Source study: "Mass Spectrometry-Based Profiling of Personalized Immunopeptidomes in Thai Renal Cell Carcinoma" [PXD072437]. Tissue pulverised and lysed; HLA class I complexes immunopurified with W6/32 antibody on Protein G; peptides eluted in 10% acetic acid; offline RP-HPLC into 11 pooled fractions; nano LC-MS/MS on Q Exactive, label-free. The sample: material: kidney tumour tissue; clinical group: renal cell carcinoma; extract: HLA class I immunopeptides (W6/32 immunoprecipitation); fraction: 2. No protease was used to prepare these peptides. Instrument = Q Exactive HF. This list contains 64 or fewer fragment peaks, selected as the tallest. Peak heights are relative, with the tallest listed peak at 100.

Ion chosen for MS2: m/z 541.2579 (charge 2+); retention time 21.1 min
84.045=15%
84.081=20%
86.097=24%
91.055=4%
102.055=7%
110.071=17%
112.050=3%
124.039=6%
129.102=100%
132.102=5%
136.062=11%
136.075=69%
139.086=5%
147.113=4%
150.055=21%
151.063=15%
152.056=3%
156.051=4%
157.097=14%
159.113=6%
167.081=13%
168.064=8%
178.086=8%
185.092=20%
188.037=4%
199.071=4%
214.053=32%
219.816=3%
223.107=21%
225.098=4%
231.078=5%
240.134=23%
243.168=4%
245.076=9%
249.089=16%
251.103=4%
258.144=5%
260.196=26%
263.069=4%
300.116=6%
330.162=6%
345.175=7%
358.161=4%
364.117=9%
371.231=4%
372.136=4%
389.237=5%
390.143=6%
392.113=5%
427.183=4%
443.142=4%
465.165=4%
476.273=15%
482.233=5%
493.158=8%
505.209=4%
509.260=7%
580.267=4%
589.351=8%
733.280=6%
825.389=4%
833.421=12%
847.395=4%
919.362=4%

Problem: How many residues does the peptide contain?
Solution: Residues: 9.

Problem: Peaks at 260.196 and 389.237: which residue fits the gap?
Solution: The step is 129.041; glutamate (E) has residue mass 129.043 and matches it.

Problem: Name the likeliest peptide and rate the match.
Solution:
#1 TM[Oxidation]DEISEKL, probability 0.99

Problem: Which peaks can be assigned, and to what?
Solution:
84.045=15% [imm. E-H2O]
84.081=20% [imm. K-NH3]
86.097=24% [imm. L/I]
91.055=4% [?]
102.055=7% [imm. E]
110.071=17% [?]
112.050=3% [?]
124.039=6% [?]
129.102=100% [?]
132.102=5% [y(1)]
136.062=11% [?]
136.075=69% [?]
139.086=5% [?]
147.113=4% [?]
150.055=21% [?]
151.063=15% [?]
152.056=3% [?]
156.051=4% [?]
157.097=14% [?]
159.113=6% [?]
167.081=13% [?]
168.064=8% [?]
178.086=8% [?]
185.092=20% [b(2)-CH4SO]
188.037=4% [?]
199.071=4% [?]
214.053=32% [?]
219.816=3% [?]
223.107=21% [?]
225.098=4% [?]
231.078=5% [b(2)-H2O]
240.134=23% [?]
243.168=4% [y(2)-NH3]
245.076=9% [?]
249.089=16% [b(2)]
251.103=4% [?]
258.144=5% [?]
260.196=26% [y(2)]
263.069=4% [?]
300.116=6% [b(3)-CH4SO]
330.162=6% [?]
345.175=7% [?]
358.161=4% [?]
364.117=9% [b(3)]
371.231=4% [y(3)-H2O]
372.136=4% [?]
389.237=5% [y(3)]
390.143=6% [?]
392.113=5% [?]
427.183=4% [?]
443.142=4% [?]
465.165=4% [a(4)]
476.273=15% [y(4)]
482.233=5% [?]
493.158=8% [b(4)]
505.209=4% [?]
509.260=7% [precursor-CH4SO++]
580.267=4% [?]
589.351=8% [y(5)]
733.280=6% [?]
825.389=4% [?]
833.421=12% [y(7)]
847.395=4% [?]
919.362=4% [?]

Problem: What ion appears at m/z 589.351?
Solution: The peak at m/z 589.351 is the ion y(5), which here means the last 5 residues (ISEKL), charge 1+.

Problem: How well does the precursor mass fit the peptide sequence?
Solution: That is an error of +0.3 ppm, since the calculated m/z is 541.2577.

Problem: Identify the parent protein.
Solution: Matrilin-2 (MATN2, O00339), residues 822 to 830.

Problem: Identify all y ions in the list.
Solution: y1, y2, y3, y4, y5 and y7.